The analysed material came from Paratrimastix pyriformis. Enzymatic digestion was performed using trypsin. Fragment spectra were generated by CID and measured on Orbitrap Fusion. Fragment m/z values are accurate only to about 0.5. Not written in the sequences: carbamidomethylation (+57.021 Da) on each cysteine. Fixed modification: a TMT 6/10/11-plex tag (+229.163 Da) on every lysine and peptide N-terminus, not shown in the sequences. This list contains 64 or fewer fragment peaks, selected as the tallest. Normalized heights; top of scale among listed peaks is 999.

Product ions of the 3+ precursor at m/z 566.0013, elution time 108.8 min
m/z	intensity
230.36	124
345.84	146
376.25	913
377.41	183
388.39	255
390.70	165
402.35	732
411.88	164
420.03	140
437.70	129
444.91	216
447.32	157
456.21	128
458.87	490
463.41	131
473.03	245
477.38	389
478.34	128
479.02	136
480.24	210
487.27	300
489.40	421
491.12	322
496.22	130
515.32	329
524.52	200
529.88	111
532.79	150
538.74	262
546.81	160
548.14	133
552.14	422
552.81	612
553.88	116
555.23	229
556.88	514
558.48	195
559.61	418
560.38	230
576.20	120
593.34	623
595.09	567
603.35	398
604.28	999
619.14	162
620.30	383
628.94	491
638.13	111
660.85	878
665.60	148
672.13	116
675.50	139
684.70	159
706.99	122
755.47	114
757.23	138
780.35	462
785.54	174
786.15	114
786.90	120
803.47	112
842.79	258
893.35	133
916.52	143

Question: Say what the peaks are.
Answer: [(376.25, "y1"), (491.12, "y2"), (620.30, "y3"), (780.35, "y4"), (390.70, "y4^2+"), (893.35, "y5"), (447.32, "y5^2+"), (552.14, "y7^2+"), (480.24, "b2"), (593.34, "b3"), (345.84, "b4^2+"), (803.47, "b5"), (402.35, "b5^2+"), (916.52, "b6"), (458.87, "b6^2+"), (538.74, "b7^2+"), (603.35, "b8^2+"), (660.85, "b9^2+"), (377.41, "y1 iso1")]

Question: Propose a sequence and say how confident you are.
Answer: LHIPLLCEDK
Posterior probability: 0.99

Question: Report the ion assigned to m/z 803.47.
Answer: Ion b5 is the peak at m/z 803.47: the first 5 residues (LHIPL), charge 1+.

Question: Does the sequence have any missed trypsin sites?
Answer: Zero.

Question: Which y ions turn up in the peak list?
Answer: y1, y2, y3, y4, y5 and y7.

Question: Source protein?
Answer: 13 kDa ribonucleoprotein-associated protein (PAPYR_1840, A0ABQ8USA7), residues 65 to 74.